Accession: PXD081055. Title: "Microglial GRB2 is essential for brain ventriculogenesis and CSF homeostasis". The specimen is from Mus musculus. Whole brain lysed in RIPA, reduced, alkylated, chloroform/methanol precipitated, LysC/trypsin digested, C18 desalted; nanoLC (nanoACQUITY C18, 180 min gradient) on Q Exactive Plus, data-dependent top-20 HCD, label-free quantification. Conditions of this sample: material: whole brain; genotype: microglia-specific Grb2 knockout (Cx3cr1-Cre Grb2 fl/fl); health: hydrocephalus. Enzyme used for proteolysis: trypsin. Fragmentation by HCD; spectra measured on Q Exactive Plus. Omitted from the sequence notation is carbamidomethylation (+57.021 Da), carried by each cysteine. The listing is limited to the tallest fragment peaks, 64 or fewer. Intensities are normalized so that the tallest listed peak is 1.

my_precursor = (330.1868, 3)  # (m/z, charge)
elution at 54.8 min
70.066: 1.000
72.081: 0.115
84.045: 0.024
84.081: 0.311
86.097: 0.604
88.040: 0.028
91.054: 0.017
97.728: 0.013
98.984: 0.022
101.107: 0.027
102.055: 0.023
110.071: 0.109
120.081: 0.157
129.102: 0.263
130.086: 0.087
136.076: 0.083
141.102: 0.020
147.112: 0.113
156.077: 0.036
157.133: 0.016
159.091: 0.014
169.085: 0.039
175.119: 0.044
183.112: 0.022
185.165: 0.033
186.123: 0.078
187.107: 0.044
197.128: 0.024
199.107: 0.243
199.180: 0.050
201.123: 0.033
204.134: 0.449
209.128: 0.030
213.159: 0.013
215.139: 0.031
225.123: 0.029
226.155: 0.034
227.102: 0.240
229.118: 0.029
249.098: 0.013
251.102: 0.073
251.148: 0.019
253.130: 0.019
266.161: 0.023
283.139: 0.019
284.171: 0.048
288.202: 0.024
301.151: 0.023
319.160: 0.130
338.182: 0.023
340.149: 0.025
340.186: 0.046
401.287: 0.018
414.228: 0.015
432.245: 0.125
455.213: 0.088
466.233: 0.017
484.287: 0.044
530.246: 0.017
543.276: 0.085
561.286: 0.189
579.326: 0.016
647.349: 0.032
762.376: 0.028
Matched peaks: 147.112 -> y1 +K, 284.171 -> y2 +H, 484.287 -> y4 +SL, 647.349 -> y5 +Y, 762.376 -> y6 +D, 129.102 -> y1-H2O, 130.086 -> y1-NH3, 266.161 -> y2-H2O, 199.180 -> a2, 338.182 -> int. SLH, 84.081 -> immonium K-NH3, 86.097 -> immonium L/I, 88.040 -> immonium D, 101.107 -> immonium K, 110.071 -> immonium H, 136.076 -> immonium Y
Rank 1: LLDYSLHK (prob. 99%)
PTMs: none
Elemental formula: C46H73N11O13
Mass error: -0.4 ppm
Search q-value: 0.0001
Protein: Protein canopy homolog 3 (Cnpy3, Q9DAU1)
Location: 107-114
Protein's organism: Mus musculus
Precursor neutral mass: 987.539 Da
Residues whose order the peaks leave open: S5-L6